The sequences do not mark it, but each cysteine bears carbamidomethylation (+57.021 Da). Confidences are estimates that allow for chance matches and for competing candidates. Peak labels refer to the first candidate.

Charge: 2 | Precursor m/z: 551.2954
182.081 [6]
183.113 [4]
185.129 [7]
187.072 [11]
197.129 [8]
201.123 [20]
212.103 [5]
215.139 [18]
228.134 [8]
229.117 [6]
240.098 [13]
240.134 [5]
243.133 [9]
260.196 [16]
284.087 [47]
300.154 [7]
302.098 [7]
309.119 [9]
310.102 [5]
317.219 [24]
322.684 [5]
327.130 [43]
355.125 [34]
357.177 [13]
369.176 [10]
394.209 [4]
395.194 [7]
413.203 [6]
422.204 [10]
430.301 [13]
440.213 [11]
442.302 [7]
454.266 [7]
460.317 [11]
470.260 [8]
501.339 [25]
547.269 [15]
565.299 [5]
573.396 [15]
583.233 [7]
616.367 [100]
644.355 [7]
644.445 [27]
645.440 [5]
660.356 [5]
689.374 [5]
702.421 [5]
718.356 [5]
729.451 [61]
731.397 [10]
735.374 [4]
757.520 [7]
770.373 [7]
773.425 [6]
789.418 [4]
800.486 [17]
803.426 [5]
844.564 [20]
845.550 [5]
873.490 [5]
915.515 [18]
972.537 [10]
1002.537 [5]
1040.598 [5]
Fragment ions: y2 (260.196), y3 (317.219), y4 (430.301), y5 (501.339), y6 (616.367), y7 (729.451), y8 (800.486), y9 (915.515), y10 (972.537), b2 (187.072), b3 (302.098), b3-18 (284.087), b4-18 (355.125), b6-18 (583.233), int. AL (185.129), int. LD-28 (201.123), int. LD (229.117), int. DAL (300.154), int. GDAL (357.177)
Suggested sequence: EGDALDALGLK
Est. probability: 99%
PTMs: none
Monoisotopic mass: 1100.5714 Da
Mass error: +4.4 ppm
Bonds covered: 9 of 10
Organism: Homo sapiens
Observed mass: 1100.576 Da

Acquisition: Sample: Homo sapiens. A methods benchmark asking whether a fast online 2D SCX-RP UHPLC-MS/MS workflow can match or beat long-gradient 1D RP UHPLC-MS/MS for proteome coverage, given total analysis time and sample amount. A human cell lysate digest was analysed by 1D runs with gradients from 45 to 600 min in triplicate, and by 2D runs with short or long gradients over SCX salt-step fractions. Experimental condition: run type: fraction series; material: cell lysate tryptic digest; method: 2D SCX-RP UHPLC-MS/MS, long gradients; fraction: SCX 10 mM salt step. MS2 fragmentation method: HCD.